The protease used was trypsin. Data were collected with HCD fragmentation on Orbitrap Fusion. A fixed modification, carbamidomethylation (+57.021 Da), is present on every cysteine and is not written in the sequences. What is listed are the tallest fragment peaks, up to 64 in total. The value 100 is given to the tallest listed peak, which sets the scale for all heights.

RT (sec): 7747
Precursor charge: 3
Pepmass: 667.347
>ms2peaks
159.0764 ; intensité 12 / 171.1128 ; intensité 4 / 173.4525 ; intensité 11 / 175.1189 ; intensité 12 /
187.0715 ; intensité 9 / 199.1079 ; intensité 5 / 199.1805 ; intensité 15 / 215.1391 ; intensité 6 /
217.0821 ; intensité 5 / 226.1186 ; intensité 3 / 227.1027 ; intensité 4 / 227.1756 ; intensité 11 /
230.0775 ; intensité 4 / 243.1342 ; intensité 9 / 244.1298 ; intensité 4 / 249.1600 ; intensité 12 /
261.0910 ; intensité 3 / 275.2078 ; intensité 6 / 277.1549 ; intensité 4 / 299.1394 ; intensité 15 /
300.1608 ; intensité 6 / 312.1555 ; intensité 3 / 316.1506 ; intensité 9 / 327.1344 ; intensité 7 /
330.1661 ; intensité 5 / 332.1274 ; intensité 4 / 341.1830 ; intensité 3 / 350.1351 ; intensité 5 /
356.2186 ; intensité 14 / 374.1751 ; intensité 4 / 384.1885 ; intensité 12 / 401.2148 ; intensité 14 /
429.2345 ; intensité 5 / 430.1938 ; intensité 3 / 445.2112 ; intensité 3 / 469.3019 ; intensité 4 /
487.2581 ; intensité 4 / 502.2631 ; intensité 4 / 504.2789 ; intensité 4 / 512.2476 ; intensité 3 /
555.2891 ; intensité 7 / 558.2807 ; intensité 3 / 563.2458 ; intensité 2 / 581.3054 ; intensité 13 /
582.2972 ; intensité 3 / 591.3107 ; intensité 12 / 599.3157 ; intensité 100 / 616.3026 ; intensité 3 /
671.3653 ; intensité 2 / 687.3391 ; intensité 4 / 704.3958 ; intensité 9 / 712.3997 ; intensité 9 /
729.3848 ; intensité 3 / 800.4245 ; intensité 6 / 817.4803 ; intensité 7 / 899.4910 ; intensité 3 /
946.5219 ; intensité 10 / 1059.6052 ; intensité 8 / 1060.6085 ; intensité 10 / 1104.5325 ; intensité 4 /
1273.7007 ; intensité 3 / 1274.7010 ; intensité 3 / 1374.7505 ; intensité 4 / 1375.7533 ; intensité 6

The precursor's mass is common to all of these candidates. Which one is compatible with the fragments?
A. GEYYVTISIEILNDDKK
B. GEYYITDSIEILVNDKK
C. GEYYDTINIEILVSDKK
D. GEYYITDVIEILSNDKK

Candidate D. Matched b and y ions by option: 3 for A, 6 for B, 3 for C and 11 for D.

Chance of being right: 99%
What each peak is:
| m/z | ion |
|---|---|
| 275.2078 | y2 |
| 504.2789 | y4 |
| 591.3107 | y5 |
| 704.3958 | y6 |
| 817.4803 | y7 |
| 946.5219 | y8 |
| 1059.6052 | y9 |
| 1273.7007 | y11 |
| 1374.7505 | y12 |
| 187.0715 | b2 |
| 350.1351 | b3 |
| 244.1298 | y4-NH3++ |
| 332.1274 | b3-H2O |
| 159.0764 | a2 |
| 312.1555 | internal ITD-H2O |
| 316.1506 | internal TDV |
| 330.1661 | internal ITD |
| 429.2345 | internal ITDV |
| 430.1938 | internal LSND |
| 1060.6085 | y9 isotope |
| 1274.7010 | y11 isotope |
| 1375.7533 | y12 isotope |
Another precursor seems to contribute: ILELMEAVDNYIPTPER, 3+, precursor 668.34. Ions: y1 175.1189, b2 227.1756, b3 356.2186, y3 401.2148, b4 469.3019, y4 502.2631, y5 599.3157, y6 712.3997, b6 729.3848, b7 800.4245, b8 899.4910, y9 1104.5325